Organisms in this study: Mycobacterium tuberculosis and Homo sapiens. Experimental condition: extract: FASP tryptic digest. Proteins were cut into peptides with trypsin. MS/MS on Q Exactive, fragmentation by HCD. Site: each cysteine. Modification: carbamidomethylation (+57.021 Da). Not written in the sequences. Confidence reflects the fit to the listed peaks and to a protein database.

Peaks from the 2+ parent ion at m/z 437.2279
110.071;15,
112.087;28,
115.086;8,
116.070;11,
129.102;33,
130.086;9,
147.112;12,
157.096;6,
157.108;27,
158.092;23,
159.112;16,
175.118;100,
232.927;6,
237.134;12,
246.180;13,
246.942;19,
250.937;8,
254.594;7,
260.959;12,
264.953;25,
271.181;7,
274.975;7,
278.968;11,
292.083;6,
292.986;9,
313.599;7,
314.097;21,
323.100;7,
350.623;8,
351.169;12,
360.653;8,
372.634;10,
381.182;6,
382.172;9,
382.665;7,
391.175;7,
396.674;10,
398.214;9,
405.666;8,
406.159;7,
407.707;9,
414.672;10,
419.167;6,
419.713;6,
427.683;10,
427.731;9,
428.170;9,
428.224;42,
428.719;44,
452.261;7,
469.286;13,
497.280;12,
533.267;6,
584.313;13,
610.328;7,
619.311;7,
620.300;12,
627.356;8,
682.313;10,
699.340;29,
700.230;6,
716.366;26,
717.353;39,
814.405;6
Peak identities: y1 = 175.12 | y5 = 533.27 | y6 = 620.30 | y7 = 717.35 | b4 = 398.21 | b5 = 497.28 | b6 = 584.31 | b7 = 699.34 | y1-H2O = 157.11 | y1-NH3 = 158.09 | b2-NH3 = 237.13 | b7-NH3 = 682.31 | a5 = 469.29 | parent-H2O^2 = 428.22 | parent-NH3^2 = 428.72 | R-NH3 immonium = 112.09
Putative peptide: RPSGVSN[Deamidated]R 99%
Chemical formula: C34H60N14O13; Intensity explained: 46%; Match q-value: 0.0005; Neutral mass: 872.441 Da